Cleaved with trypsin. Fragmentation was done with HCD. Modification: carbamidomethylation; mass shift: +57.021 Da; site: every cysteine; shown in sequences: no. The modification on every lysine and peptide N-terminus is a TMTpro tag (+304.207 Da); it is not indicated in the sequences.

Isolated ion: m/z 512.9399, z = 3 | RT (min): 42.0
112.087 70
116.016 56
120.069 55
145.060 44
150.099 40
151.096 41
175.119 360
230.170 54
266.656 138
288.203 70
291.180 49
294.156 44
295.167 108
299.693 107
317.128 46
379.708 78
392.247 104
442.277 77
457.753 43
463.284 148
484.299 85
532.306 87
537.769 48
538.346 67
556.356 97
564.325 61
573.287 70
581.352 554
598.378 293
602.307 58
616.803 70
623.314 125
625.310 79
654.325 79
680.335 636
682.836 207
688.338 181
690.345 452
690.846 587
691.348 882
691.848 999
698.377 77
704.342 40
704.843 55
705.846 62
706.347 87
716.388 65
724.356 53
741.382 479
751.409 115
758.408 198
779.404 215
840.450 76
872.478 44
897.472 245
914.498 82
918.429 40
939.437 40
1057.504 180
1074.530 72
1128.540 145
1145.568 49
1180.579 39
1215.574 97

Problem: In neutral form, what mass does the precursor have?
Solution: M = (m/z − 1.00728) × 3 = 1535.798 Da.

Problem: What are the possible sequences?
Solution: SACGVCPGRLR [99%]

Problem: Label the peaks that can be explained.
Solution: 112.087 = imm R-NH3, 175.119 = y1, 288.203 = y2, 291.180 = y5-NH3²⁺, 299.693 = y5²⁺, 317.128 = internal CGV, 379.708 = y6²⁺, 392.247 = b1, 457.753 = y8²⁺, 463.284 = b2, 484.299 = y4-NH3, 537.769 = y9²⁺, 573.287 = y10²⁺, 581.352 = y5-NH3, 598.378 = y5, 623.314 = b3, 625.310 = b9²⁺, 680.335 = b4, 741.382 = y6-NH3, 751.409 = a5, 758.408 = y6, 779.404 = b5, 840.450 = y7-NH3, 897.472 = y8-NH3, 914.498 = y8, 939.437 = b6, 1057.504 = y9-NH3, 1074.530 = y9, 1128.540 = y10-NH3, 1145.568 = y10